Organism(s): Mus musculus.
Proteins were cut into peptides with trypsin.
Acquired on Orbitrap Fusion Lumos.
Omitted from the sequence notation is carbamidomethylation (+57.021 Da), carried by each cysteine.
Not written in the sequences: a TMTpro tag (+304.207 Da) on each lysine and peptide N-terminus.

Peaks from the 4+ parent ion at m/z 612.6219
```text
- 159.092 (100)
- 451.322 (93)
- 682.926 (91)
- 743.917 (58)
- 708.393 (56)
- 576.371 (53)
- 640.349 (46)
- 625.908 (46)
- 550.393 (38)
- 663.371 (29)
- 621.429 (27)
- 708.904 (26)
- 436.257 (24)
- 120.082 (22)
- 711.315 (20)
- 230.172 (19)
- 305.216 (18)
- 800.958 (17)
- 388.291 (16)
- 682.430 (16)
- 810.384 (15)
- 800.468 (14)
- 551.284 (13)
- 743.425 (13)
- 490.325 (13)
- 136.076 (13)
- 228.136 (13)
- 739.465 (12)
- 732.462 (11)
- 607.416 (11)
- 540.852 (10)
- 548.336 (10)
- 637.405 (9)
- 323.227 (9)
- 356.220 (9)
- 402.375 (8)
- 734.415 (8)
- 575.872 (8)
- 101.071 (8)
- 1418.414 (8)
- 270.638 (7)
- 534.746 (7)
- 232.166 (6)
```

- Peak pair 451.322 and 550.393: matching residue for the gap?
  The gap amounts to 99.071; the matching residue is valine (V) at residue mass 99.068.

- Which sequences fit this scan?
  MFGIDKDAIVQAVK
Chance of being right: 99%

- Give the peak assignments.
  451.322 [y1]; 550.393 [y2]; 621.429 [y3]; 436.257 [b1]; 640.349 [b3]; 708.393 [b7^2+]; 743.917 [b8^2+]; 800.468 [b9^2+]; 732.462 [y4-NH3]; 663.371 [internal DKD]; 101.071 [immonium Q]; 120.082 [immonium F]; 305.216 [intact tag]

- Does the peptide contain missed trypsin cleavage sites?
  1, on the C-terminal side of K6.

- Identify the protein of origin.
  Transketolase (Tkt, P40142), residues 604 to 617.